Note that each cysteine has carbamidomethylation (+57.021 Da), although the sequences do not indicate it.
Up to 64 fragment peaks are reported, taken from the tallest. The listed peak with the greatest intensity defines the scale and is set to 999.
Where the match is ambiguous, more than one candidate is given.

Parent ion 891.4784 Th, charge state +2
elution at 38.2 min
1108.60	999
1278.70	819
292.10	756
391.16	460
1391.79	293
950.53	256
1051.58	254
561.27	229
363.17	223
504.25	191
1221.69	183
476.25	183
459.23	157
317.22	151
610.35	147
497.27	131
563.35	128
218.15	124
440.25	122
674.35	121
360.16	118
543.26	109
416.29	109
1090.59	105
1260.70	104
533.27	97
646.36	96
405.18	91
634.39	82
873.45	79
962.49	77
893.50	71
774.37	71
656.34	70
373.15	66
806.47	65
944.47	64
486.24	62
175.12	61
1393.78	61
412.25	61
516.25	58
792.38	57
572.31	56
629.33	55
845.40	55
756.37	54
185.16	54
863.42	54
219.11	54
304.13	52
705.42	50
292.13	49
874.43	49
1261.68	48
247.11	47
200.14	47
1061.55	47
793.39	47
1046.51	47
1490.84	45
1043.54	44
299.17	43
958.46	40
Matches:
#1 SGM(+15.99)VLGLGTGSTAAFVVAK 99%
Modifications: oxidation on M3; Theoretical neutral mass: 1780.9393 Da; Cleavages seen: 15 of 18; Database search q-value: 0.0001; Measured neutral mass: 1780.942 Da
Peak identities: 1108.60 (y12+) | 1278.70 (y14+) | 292.10 (b3+) | 391.16 (b4+) | 1391.79 (y15+) | 950.53 (y10+) | 1051.58 (y11+) | 561.27 (b6+) | 363.17 (a4+) | 504.25 (b5+) | 1221.69 (y13+) | 476.25 (a5+) | 317.22 (y3+) | 610.35 (b7-CH4SO+) | 497.27 (b6-CH4SO+) | 563.35 (y5+) | 218.15 (y2+) | 440.25 (b5-CH4SO+) | 674.35 (b7+) | 543.26 (b6-H2O+) | 416.29 (y4+) | 1090.59 (y12-H2O+) | 1260.70 (y14-H2O+) | 533.27 (a6+) | 646.36 (a7+) | 634.39 (y6+) | 893.50 (y9+) | 656.34 (b7-H2O+) | 373.15 (b4-H2O+) | 806.47 (y8+) | 486.24 (b5-H2O+) | 219.11 (internal-AF) | 304.13 (internal-GM(+15.99)V) | 705.42 (y7+) | 1261.68 (y14-NH3+) | 247.11 (internal-M(+15.99)V) | 200.14 (y2-H2O+) | 1490.84 (y16+) | 958.46 (b11-H2O+)

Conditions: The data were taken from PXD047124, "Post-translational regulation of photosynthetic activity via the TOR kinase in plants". Organism: Nicotiana benthamiana. The sample: material: leaf; treatment: biotin labelling; time: 2 h; extract: streptavidin enrichment of biotinylated proteins. Cleavage enzyme: trypsin. Fragmentation by HCD; spectra measured on Q Exactive.